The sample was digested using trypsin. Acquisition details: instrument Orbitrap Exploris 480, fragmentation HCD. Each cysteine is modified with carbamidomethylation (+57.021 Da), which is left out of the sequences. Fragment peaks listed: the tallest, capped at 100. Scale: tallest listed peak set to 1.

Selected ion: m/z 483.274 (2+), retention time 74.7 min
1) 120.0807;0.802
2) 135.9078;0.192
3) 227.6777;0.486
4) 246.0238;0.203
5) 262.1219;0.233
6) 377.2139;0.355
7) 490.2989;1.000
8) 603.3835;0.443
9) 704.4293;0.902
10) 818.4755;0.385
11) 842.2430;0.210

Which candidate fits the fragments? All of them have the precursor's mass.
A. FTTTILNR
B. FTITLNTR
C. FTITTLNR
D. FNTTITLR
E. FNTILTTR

Option E: FNTILTTR. b and y ion matches: 1 for A, 1 for B, 1 for C, 4 for D and 6 for E.

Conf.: 0.99
Interpreted peaks: F immonium (120.0807); b2 (262.1219); y3 (377.2139); y4 (490.2989); y5 (603.3835); y6 (704.4293); y7 (818.4755)